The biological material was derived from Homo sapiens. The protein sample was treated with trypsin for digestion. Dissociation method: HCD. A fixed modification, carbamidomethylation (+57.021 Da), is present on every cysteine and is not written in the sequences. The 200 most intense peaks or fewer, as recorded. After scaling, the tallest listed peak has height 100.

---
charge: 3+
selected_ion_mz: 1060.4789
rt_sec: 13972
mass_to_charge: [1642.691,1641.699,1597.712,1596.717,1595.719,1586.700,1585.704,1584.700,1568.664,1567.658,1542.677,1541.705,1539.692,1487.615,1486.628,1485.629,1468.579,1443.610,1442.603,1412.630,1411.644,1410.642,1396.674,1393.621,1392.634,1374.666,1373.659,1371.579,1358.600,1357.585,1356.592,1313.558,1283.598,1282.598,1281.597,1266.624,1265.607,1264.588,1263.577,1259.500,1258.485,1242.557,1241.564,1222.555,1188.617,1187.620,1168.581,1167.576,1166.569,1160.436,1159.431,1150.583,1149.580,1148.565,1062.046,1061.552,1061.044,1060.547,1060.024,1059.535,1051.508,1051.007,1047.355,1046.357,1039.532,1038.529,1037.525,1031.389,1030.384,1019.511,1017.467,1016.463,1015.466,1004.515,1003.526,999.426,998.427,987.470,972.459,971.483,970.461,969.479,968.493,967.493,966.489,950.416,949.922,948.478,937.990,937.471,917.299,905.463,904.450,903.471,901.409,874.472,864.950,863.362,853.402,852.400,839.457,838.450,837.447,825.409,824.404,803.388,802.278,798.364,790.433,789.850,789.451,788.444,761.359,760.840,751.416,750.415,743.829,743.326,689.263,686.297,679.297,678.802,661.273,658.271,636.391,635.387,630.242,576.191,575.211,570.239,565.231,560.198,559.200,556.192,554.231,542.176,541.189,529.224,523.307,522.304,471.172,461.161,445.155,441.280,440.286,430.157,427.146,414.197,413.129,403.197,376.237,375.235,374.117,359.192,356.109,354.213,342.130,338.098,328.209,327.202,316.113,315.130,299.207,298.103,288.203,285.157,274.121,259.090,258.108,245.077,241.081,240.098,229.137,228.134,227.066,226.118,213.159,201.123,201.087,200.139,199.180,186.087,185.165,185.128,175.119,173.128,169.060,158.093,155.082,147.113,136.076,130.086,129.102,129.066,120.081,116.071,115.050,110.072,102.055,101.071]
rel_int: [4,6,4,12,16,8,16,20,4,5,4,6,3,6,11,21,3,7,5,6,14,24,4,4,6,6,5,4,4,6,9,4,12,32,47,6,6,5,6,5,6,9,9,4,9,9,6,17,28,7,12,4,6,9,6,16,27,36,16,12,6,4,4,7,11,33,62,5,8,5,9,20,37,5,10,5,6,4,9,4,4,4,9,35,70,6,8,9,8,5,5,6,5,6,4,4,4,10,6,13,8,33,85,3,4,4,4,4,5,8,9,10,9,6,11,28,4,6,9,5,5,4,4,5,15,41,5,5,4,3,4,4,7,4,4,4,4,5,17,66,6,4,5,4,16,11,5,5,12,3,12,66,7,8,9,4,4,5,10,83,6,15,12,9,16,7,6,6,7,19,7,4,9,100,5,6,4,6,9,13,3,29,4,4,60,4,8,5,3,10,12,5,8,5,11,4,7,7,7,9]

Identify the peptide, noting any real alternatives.
(carb)-ALVLDCHYPEDEVGQEDEAESDIFSIR [99%]

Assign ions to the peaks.
101.071: Imm-Q, 102.055: Imm-E, 110.072: Imm-H, 115.050: b1, 120.081: Imm-F, 136.076: Imm-Y, 158.093: y1-NH3, 173.128: int SI-CO, 175.119: y1, 185.165: int LV-CO, 186.087: int GQ, 200.139: a2, 201.087: int EA, 201.123: int SI, 213.159: int LV, 227.066: int ED-H2O, 228.134: b2, 229.137: b2 13C, 240.098: int QE-H2O, 245.077: int ED, 258.108: int QE, 285.157: int VGQ, 288.203: y2, 298.103: int DEA-H2O, 299.207: a3, 315.130: int GQE, 316.113: int DEA, 327.202: b3, 328.209: b3 13C, 342.130: int PED, 356.109: int EDE-H2O, 374.117: int EDE, 375.235: y3, 376.237: y3 13C, 414.197: int EVGQ, 430.157: int GQED, 440.286: b4, 445.155: int EDEA, 461.161: int CHY, 471.172: int PEDE, 522.304: y4, 523.307: y4 13C, 570.239: int PEDEV, 576.191: int DCHY, 635.387: y5, 636.391: y5 13C, 678.802: b11++, 743.326: b12++, 743.829: b12++ 13C, 750.415: y6, 751.416: y6 13C, 760.840: y13-H2O++, 789.850: y14-NH3++, 798.364: y14++, 824.404: a7, 825.409: a7 13C, 837.447: y7, 838.450: y7 13C, 839.457: y7 13C2, 852.400: b7, 853.402: b7 13C, 948.478: y8-H2O, 949.922: b16++, 950.416: b16++ 13C, 966.489: y8, 967.493: y8 13C, 968.493: y8 13C2, 987.470: a8, 998.427: b17-H2O++, 1015.466: b8, 1016.463: b8 13C, 1017.467: b8 13C2, 1019.511: y9-H2O, 1037.525: y9, 1038.529: y9 13C, 1039.532: y9 13C2, 1148.565: y10-H2O, 1166.569: y10, 1167.576: y10 13C, 1168.581: y10 13C2, 1241.564: b10, 1242.557: b10 13C, 1263.577: y11-H2O, 1264.588: y11-H2O 13C, 1281.597: y11, 1282.598: y11 13C, 1283.598: y11 13C2, 1356.592: b11, 1357.585: b11 13C, 1358.600: b11 13C2, 1392.634: y12-H2O, 1410.642: y12, 1411.644: y12 13C, 1485.629: b12, 1486.628: b12 13C, 1584.700: b13, 1585.704: b13 13C, 1586.700: b13 13C2, 1595.719: y14, 1596.717: y14 13C, 1597.712: y14 13C2

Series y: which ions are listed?
y1, y2, y3, y4, y5, y6, y7, y8, y9, y10, y11, y12 and y14.

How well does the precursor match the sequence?
From the calculated m/z, 1060.4752, an error of +3.5 ppm follows.

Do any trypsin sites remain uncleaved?
None.